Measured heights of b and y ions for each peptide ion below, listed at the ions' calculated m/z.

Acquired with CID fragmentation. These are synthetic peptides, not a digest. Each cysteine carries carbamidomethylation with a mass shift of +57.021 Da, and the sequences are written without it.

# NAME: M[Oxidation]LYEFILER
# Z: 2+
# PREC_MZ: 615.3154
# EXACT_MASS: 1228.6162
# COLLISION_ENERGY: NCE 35
| m/z | Relative intensity | ion |
| ----- | ----- | ----- |
| 969.504 | 999 | y7 |
| 806.441 | 686 | y6 |
| 677.398 | 517 | y5 |
| 424.190 | 362 | b3 |
| 417.246 | 348 | y3 |
| 530.330 | 301 | y4 |
| 261.127 | 279 | b2 |
| 553.233 | 244 | b4 |
| 700.301 | 174 | b5 |
| 813.385 | 142 | b6 |
| 304.162 | 140 | y2 |
| 926.469 | 88 | b7 |
| 1055.512 | 51 | b8 |
| 1082.588 | 40 | y8 |
| 485.256 | 31 | y7++ |
| 175.119 | 16 | y1 |
| 339.203 | 4 | y5++ |
| 541.798 | 3 | y8++ |
| 403.724 | 2 | y6++ |
//

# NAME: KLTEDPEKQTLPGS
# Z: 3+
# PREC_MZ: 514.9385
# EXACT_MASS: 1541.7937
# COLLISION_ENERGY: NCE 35
| m/z | Relative intensity | ion |
| ----- | ----- | ----- |
| 642.346 | 999 | b11++ |
| 260.124 | 143 | y3 |
| 719.383 | 66 | b13++ |
| 242.186 | 62 | b2 |
| 474.256 | 47 | y5 |
| 478.756 | 34 | y9++ |
| 707.857 | 26 | y13++ |
| 587.304 | 20 | b5 |
| 585.804 | 15 | b10++ |
| 471.251 | 12 | b8++ |
| 690.872 | 8 | b12++ |
| 472.277 | 8 | b4 |
| 373.208 | 6 | y4 |
| 651.315 | 5 | y12++ |
| 813.399 | 4 | b7 |
| 407.203 | 4 | b7++ |
| 536.269 | 2 | y10++ |
| 730.409 | 2 | y7 |
| 602.314 | 2 | y6 |
| 343.234 | 2 | b3 |
| 684.356 | 2 | b6 |
| 535.280 | 2 | b9++ |
| 430.230 | 2 | y8++ |
| 941.494 | 1 | b8 |
| 365.708 | 1 | y7++ |
| 600.791 | 1 | y11++ |
| 163.071 | 1 | y2 |
| 294.155 | 1 | b5++ |
| 859.452 | 1 | y8 |
| 172.121 | 1 | b3++ |
| 1069.552 | 1 | b9 |
| 1301.622 | 1 | y12 |
| 956.505 | 1 | y9 |
| 1170.600 | 1 | b10 |
//

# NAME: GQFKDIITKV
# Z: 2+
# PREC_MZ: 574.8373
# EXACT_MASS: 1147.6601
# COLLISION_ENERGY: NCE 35
| m/z | Relative intensity | ion |
| ----- | ----- | ----- |
| 802.446 | 999 | b7 |
| 903.493 | 883 | b8 |
| 347.229 | 425 | y3 |
| 482.297 | 420 | y8++ |
| 516.298 | 380 | b9++ |
| 688.424 | 335 | y6 |
| 963.587 | 329 | y8 |
| 689.362 | 293 | b6 |
| 816.519 | 274 | y7 |
| 246.181 | 235 | y2 |
| 186.087 | 180 | b2 |
| 460.313 | 154 | y4 |
| 461.251 | 134 | b4 |
| 333.156 | 103 | b3 |
| 1031.588 | 96 | b9 |
| 546.327 | 61 | y9++ |
| 287.202 | 56 | y5++ |
| 408.763 | 33 | y7++ |
| 452.250 | 31 | b8++ |
| 345.184 | 20 | b6++ |
| 573.397 | 2 | y5 |
//

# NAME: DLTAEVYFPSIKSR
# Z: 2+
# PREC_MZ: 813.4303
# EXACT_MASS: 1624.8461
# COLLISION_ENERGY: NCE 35
| m/z | Relative intensity | ion |
| ----- | ----- | ----- |
| 997.547 | 999 | y8 |
| 687.415 | 794 | y6 |
| 834.483 | 594 | y7 |
| 1096.615 | 380 | y9 |
| 699.375 | 201 | y12++ |
| 1225.658 | 160 | y10 |
| 648.851 | 122 | y11++ |
| 530.246 | 121 | b5 |
| 629.314 | 103 | b6 |
| 792.377 | 93 | b7 |
| 939.446 | 78 | b8 |
| 613.332 | 62 | y10++ |
| 1296.695 | 56 | y11 |
| 390.246 | 47 | y3 |
| 548.811 | 41 | y9++ |
| 590.362 | 39 | y5 |
| 401.203 | 37 | b4 |
| 330.166 | 32 | b3 |
| 503.330 | 22 | y4 |
| 1397.742 | 20 | y12 |
| 499.277 | 17 | y8++ |
| 262.151 | 14 | y2 |
| 1451.742 | 10 | b13 |
| 1236.615 | 7 | b11 |
| 1036.499 | 6 | b9 |
| 1123.531 | 3 | b10 |
| 229.118 | 3 | b2 |
| 726.374 | 2 | b13++ |
| 1364.710 | 2 | b12 |
//

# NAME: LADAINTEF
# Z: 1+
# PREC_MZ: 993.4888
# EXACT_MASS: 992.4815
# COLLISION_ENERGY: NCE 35
| m/z | Relative intensity | ion |
| ----- | ----- | ----- |
| 828.410 | 999 | b8 |
| 699.367 | 256 | b7 |
| 484.277 | 208 | b5 |
| 598.320 | 166 | b6 |
| 510.219 | 107 | y4 |
| 623.304 | 74 | y5 |
| 809.368 | 67 | y7 |
| 371.193 | 58 | b4 |
| 694.341 | 40 | y6 |
| 300.155 | 28 | b3 |
| 396.177 | 19 | y3 |
| 880.405 | 4 | y8 |
| 295.129 | 1 | y2 |
//

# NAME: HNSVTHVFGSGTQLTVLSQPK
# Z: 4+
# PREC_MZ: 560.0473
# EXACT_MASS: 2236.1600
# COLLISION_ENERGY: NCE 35
| m/z | Relative intensity | ion |
| ----- | ----- | ----- |
| 572.340 | 999 | y5 |
| 522.927 | 809 | b15+++ |
| 622.655 | 651 | b18+++ |
| 459.256 | 475 | y4 |
| 833.421 | 329 | b16++ |
| 733.363 | 326 | b14++ |
| 676.821 | 321 | b13++ |
| 489.244 | 302 | b14+++ |
| 671.409 | 292 | y6 |
| 783.887 | 246 | b15++ |
| 772.456 | 217 | y7 |
| 372.224 | 217 | y3 |
| 775.385 | 165 | b7 |
| 244.166 | 128 | y2 |
| 388.196 | 106 | b7++ |
| 338.662 | 89 | b6++ |
| 339.141 | 89 | b3 |
| 386.732 | 86 | y7++ |
| 451.550 | 80 | b13+++ |
| 443.274 | 72 | y8++ |
| 490.241 | 72 | b9++ |
| 539.257 | 72 | b5 |
| 461.730 | 64 | b8++ |
| 885.540 | 61 | y8 |
| 533.757 | 57 | b10++ |
| 612.791 | 56 | b12++ |
| 507.303 | 42 | y9++ |
| 336.208 | 39 | y6++ |
| 658.364 | 29 | y13++ |
| 408.863 | 29 | b12+++ |
| 226.110 | 22 | b6+++ |
| 697.692 | 22 | b20+++ |
| 731.899 | 20 | y14++ |
| 356.174 | 18 | b10+++ |
| 979.474 | 17 | b9 |
| 662.693 | 17 | y19+++ |
| 586.338 | 16 | y11++ |
| 600.660 | 16 | y17+++ |
| 781.433 | 15 | y15++ |
| 438.210 | 12 | b4 |
| 629.854 | 11 | y12++ |
| 252.109 | 11 | b2 |
| 933.479 | 10 | b18++ |
| 922.453 | 9 | b8 |
| 889.963 | 8 | b17++ |
| 230.132 | 7 | y4++ |
| 286.674 | 6 | y5++ |
| 375.181 | 5 | b11+++ |
| 270.132 | 5 | b5++ |
| 259.133 | 4 | b7+++ |
| 327.163 | 4 | b9+++ |
| 219.608 | 4 | b4++ |
| 1046.035 | 3 | b20++ |
| 950.020 | 2 | y18++ |
| 308.156 | 2 | b8+++ |
| 900.486 | 1 | y17++ |
//